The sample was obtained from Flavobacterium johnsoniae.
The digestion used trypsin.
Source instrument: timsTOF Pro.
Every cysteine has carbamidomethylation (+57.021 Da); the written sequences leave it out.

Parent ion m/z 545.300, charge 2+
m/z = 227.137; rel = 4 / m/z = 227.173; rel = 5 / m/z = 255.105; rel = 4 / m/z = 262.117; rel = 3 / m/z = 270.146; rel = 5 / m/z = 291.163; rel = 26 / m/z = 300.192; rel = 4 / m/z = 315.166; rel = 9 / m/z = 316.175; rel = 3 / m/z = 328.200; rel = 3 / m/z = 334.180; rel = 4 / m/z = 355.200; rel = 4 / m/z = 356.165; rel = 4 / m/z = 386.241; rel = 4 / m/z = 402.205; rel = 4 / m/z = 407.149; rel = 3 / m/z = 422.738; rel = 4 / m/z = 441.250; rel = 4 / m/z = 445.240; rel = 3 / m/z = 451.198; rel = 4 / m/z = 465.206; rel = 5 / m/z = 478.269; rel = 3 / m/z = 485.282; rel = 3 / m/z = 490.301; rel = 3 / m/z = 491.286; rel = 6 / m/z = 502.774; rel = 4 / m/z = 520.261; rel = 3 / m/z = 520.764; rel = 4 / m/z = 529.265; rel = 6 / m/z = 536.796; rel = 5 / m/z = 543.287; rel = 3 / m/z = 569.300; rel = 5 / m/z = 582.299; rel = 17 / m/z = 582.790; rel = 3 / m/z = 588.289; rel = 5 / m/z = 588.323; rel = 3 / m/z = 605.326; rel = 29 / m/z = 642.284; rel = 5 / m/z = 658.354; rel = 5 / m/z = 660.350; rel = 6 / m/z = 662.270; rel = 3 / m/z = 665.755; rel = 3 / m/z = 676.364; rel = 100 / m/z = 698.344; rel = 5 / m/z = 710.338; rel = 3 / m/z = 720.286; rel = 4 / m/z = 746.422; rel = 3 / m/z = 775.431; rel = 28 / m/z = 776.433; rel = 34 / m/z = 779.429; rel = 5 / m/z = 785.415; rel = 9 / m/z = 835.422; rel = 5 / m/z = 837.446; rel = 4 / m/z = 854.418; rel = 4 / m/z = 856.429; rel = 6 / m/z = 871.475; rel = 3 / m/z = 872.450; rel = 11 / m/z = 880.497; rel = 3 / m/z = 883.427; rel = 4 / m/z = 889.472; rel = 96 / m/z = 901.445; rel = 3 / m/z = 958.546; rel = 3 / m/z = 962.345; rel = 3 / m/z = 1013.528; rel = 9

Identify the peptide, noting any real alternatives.
SLNVANSLSGK
Probability correct: 99%
Not ruled out: nothing close

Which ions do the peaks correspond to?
{"y(3)": 291.163, "b(3)": 315.166, "y(4)-H2O": 386.241, "y(9)²⁺": 445.240, "y(5)": 491.286, "y(6)": 605.326, "y(7)-H2O": 658.354, "y(7)": 676.364, "y(8)": 775.431, "y(9)-NH3": 872.450, "y(9)": 889.472}

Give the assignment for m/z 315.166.
The signal at m/z 315.166 corresponds to b(3), namely the first 3 residues (SLN), charge 1+.

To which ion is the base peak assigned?
Ion y(7) is the peak at m/z 676.364: the last 7 residues (ANSLSGK), charge 1+.